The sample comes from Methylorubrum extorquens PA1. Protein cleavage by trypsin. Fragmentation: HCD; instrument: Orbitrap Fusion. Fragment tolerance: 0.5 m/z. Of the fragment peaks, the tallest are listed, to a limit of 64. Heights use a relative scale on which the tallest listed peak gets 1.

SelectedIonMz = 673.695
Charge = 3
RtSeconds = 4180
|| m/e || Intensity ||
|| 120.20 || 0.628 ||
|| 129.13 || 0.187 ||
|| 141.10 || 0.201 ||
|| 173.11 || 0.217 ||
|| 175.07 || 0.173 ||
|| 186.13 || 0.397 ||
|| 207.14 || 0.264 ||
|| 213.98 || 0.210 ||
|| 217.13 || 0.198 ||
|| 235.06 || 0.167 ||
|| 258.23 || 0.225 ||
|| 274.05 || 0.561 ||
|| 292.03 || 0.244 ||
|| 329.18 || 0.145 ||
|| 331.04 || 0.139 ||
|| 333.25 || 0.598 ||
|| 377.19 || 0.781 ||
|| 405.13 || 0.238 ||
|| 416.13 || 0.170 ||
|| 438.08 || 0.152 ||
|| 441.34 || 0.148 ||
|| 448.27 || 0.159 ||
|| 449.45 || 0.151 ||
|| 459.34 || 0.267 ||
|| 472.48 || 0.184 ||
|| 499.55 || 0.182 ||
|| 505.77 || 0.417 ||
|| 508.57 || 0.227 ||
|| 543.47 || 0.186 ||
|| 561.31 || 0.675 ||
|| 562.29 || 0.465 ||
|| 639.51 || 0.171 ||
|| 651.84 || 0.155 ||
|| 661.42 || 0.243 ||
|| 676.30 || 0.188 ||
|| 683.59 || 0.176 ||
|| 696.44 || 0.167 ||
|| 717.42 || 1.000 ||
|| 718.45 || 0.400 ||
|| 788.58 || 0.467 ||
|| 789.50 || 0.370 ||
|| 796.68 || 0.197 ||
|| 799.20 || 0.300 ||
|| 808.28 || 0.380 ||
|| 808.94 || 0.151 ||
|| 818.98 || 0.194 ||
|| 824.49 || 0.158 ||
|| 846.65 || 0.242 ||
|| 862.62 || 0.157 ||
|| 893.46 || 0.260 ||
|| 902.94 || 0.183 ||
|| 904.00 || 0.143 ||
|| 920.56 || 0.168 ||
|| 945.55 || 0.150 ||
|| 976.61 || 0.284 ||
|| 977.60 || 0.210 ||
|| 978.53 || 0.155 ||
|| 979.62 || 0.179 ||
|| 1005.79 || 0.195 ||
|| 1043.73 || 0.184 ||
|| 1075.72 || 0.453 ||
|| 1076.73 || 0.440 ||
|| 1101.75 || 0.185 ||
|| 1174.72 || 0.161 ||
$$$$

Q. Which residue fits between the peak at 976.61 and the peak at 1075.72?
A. Gap of 99.11 observed, consistent with residue mass 99.07 for valine (V).

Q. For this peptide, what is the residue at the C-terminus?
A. Arginine, R.

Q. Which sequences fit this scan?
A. FSGLPTNKVVGMAGVLDSAR, 99%

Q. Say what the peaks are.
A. Imm-F 120.20, y1 175.07, a2 207.14, b2-H2O 217.13, b2 235.06, b3 292.03, y6++ 331.04, y3 333.25, b4 405.13, y4 448.27, y5 561.31, y13++ or b13++ 651.84, y7 or b7 717.42, y8 788.58, y16++ 808.28, y18++ 893.46, y10 976.61, y10 isotope 977.60, b10 1043.73, y11 1075.72, y12 1174.72

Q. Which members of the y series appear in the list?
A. y1, y3, y4, y5, y6, y8, y10, y11, y12, y16 and y18.

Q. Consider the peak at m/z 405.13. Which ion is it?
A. m/z 405.13: b4, the first 4 residues (FSGL), charge 1+.

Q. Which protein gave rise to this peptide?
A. Malate dehydrogenase (mdh, A9W386), residues 133 to 152.